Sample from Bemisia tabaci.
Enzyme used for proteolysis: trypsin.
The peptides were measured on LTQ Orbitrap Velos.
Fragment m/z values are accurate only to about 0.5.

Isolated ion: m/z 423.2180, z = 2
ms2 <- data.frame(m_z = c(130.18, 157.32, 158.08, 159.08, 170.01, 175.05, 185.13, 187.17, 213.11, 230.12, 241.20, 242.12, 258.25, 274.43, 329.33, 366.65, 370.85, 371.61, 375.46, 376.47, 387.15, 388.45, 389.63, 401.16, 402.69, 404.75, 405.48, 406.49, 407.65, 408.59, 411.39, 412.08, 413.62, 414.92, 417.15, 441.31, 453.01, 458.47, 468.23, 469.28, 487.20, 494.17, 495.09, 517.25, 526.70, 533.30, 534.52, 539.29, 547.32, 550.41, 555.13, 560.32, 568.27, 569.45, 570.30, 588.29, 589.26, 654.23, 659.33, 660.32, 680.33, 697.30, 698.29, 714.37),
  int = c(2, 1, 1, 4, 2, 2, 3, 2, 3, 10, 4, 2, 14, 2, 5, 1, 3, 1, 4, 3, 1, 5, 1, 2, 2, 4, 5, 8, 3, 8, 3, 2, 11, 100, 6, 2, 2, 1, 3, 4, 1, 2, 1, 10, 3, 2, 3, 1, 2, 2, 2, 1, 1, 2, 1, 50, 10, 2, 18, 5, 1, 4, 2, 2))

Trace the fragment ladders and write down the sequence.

Converting the precursor at m/z 423.2180 (2+) to neutral mass gives 844.421 Da.

y ions, from the C-terminus, starting at water plus a proton (19.018):
y1 175.05: +156.03 = R
y2 274.43: +99.38 = V
y3 388.45: +114.02 = N
y4 517.25: +128.80 = E
y5 588.29: +71.04 = A
y6 659.33: +71.04 = A
The gap from the last y ion to the whole peptide (MH+) is 186.10, which corresponds to W

Here is the b series, read from the N-terminus and starting from a proton (1.007):
b2 258.25: +257.24 = perhaps A + W, or E + K/Q, or R + T (order unknown)
b3 329.33: +71.08 = A

This spectrum was matched to WAAENVR, which has a computed mass of 844.419 Da.

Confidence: very high
Ion assignments:
- y1, 175.05
- a2, 230.12
- b2, 258.25
- y2, 274.43
- b3, 329.33
- y3, 388.45
- y3 13C, 389.63
- y4, 517.25
- y5, 588.29
- y5 13C, 589.26
- y6, 659.33
- y6 13C, 660.32